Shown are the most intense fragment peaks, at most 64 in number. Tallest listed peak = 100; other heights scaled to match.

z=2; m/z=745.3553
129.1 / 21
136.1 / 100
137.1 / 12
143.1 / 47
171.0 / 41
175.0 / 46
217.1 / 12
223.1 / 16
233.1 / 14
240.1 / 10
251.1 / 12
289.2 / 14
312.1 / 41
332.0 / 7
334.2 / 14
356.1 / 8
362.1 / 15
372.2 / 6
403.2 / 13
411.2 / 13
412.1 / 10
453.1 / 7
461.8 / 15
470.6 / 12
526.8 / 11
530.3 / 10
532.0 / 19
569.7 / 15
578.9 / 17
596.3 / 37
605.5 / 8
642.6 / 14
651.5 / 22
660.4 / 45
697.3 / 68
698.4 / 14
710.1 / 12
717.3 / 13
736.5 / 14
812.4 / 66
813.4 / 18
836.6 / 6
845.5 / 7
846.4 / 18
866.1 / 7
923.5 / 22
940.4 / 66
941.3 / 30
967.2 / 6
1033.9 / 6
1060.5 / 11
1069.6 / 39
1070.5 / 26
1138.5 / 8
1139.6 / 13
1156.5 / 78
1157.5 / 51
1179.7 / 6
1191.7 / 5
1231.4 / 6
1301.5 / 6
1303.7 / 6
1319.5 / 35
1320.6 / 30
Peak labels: 136.1 (imm(Y)), 143.1 (a2), 171.0 (b2), 175.0 (y1), 312.1 (y2), 334.2 (b3), 403.2 (b4-H2O), 411.2 (y3), 461.8 (y8-H2O++), 532.0 (b5-H2O), 569.7 (y10-H2O++), 578.9 (y10++), 596.3 (y5), 651.5 (y11-H2O++), 660.4 (y11++), 697.3 (y6), 698.4 (y6 iso1), 710.1 (y12++), 736.5 (precursor-H2O++), 812.4 (y7), 813.4 (y7 iso1), 940.4 (y8), 941.3 (y8 iso1), 1069.6 (y9), 1070.5 (y9 iso1), 1138.5 (y10-H2O), 1156.5 (y10), 1157.5 (y10 iso1), 1301.5 (y11-H2O), 1319.5 (y11), 1320.6 (y11 iso1)
Putative IDs:
* AVYSEQDTGQVHR | 0.99
Mods: none; Molecular formula: C62H96N20O23; Theoretical neutral mass: 1488.6957 Da; Mass error: +0.2 ppm; Bonds covered: 11 of 12; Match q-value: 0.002; Protein match: Pyruvate carboxylase (pc.L, A0A974D4L2); Protein positions: 65-77; Species: Xenopus laevis; Measured neutral mass: 1488.696 Da; Cleavage: one end was not made by the enzyme; Residues the ladder does not order: G9-Q10

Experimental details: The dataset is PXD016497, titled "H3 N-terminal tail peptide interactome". The biological material was derived from Xenopus laevis. Recorded for this sample: material: egg extract; extract: biotinylated H3.3 N-terminal tail peptide pull-down, streptavidin beads. Proteins were proteolysed with trypsin. These are HCD spectra acquired on Orbitrap Fusion. Expect fragment mass errors of up to 0.5 m/z.